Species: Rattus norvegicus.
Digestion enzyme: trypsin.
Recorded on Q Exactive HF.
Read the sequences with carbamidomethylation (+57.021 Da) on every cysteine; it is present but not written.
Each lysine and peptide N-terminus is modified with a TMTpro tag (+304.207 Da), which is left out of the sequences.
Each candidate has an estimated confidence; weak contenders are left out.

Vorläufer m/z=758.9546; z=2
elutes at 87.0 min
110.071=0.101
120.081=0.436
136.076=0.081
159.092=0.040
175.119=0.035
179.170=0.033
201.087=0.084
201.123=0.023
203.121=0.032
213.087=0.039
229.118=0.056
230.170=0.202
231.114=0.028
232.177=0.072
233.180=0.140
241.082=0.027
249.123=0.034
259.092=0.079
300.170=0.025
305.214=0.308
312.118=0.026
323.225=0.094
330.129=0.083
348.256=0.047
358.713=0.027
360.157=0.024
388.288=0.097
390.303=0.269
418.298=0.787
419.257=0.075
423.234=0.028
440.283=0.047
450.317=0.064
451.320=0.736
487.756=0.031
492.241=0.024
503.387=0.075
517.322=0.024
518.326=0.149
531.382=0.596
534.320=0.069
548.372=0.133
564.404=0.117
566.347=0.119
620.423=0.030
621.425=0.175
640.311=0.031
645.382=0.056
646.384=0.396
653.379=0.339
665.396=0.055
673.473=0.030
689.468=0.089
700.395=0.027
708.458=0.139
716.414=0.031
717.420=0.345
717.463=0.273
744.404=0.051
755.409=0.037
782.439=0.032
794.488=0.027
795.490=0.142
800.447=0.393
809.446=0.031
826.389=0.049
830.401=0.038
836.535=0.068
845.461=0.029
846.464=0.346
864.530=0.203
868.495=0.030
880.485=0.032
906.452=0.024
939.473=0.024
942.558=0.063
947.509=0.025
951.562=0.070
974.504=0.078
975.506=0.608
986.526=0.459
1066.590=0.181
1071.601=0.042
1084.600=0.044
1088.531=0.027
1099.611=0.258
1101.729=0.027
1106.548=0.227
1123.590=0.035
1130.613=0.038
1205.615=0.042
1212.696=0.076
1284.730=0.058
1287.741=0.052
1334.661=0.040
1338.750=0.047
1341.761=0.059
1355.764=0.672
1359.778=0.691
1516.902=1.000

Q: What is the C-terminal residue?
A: K (lysine).

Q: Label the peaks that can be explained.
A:
ion	m/z
p	1516.90
b1	418.30
y1	451.32
b2	531.38
y5	986.53
imm(F)	120.08
y4	800.45
y3	653.38
whole tag	305.21
b3	717.46
a1	390.30
y6	1099.61
b4	864.53
b6	1066.59
y2	566.35
a3	689.47
a2	503.39
b5	951.56
a4	836.54
imm(W)	159.09
y4-18	782.44

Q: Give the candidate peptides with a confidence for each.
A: LIWFSDK (0.99)
Probable second peptide in the scan: NVQAEEMVEFSSGLK (3+, m/z 759.41): b2 518.33, y2 564.40, y3 621.43, b3 646.38, y4 708.46, b4 717.42, y5 795.49, b5 846.46, y6 942.56, b6 975.51, y7 1071.60, b7 1106.55, b8 1205.62, b9 1334.66